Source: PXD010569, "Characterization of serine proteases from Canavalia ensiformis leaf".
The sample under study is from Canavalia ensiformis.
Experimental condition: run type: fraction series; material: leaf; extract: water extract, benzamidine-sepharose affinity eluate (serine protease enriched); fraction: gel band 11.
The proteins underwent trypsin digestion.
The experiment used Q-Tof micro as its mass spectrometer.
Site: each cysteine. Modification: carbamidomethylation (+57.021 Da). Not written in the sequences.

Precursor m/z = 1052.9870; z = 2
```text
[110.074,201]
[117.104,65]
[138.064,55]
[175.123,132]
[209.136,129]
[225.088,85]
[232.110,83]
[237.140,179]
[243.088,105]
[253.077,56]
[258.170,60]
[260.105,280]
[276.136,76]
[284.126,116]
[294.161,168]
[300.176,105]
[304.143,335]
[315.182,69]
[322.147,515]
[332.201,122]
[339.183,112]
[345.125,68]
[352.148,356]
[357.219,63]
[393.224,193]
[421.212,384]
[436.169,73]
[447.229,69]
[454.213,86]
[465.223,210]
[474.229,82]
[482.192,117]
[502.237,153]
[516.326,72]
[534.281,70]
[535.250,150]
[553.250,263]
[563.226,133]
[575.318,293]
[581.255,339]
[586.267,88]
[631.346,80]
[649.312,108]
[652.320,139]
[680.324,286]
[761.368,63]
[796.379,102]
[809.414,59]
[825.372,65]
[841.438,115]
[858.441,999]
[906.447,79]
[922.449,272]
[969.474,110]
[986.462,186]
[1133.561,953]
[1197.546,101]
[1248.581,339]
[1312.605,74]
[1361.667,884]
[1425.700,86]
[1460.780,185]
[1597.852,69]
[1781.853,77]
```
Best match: VCPSHVLDFQPGEAFM(ox)VR
Conf.: more likely than not, 75%
Next best: VCPSHVLDFQP(ox)GEAFMVR (less likely, 20%)
Too few site-determining ions to place the modification firmly.
Precursor neutral mass: 2103.959 Da
Marked peaks (top candidate):
110.074  imm. H
175.123  y1
232.110  a2
260.105  b2
284.126  int(PGE)
304.143  int(PSH-H2O)
322.147  int(PSH)
345.125  int(CPS)
421.212  y3
465.223  int(AFM(ox)V)
502.237  int(PGEAF)
553.250  a5
563.226  b5-H2O
581.255  b5
652.320  a6
680.324  b6
825.372  y7
858.441  y8-CH4SO
922.449  y8
1197.546  y10
1312.605  y11
1425.700  y12